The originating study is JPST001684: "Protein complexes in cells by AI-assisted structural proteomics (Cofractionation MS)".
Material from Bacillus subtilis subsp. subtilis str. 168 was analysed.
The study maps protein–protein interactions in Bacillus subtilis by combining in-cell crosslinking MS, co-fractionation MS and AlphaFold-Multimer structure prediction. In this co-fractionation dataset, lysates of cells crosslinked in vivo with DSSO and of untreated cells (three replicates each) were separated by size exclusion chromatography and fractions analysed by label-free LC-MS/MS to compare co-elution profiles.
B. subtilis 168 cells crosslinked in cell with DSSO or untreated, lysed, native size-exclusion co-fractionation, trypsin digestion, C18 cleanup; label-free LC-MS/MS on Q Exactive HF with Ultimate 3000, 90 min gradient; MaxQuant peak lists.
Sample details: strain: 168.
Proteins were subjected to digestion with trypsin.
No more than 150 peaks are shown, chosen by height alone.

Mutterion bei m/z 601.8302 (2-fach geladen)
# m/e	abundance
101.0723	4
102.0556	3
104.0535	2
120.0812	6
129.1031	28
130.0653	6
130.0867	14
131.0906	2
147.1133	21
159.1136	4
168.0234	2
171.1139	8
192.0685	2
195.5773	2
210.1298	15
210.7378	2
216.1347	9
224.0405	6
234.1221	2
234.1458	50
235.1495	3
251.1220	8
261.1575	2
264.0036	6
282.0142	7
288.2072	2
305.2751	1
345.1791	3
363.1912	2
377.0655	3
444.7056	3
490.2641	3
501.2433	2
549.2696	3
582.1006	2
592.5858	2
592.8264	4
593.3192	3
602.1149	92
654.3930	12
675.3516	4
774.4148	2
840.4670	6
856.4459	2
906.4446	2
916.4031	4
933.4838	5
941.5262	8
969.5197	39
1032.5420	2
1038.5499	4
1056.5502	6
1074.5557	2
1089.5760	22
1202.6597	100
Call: IGVIRDWESK (99%)
Calculated monoisotopic mass: 1201.6455 Da; Precursor error: +0.3 ppm; Bonds covered: 7 of 9; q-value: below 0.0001; From protein: Small ribosomal subunit protein uS3 (rpsC, P21465)
Peak assignments: 102.0556 is E immonium, 129.1031 is y1-H2O, 130.0867 is y1-NH3, 131.0906 is y1-NH3 13C, 147.1133 is y1, 171.1139 is b2, 216.1347 is y2-H2O, 234.1458 is y2, 235.1495 is y2 13C, 345.1791 is y3-H2O, 363.1912 is y3, 549.2696 is y4, 592.8264 is precursor-H2O(2+), 593.3192 is precursor-NH3(2+), 654.3930 is b6, 840.4670 is b7, 933.4838 is y7, 941.5262 is a8, 969.5197 is b8, 1032.5420 is y8, 1038.5499 is b9-H2O, 1056.5502 is b9, 1089.5760 is y9, 1202.6597 is precursor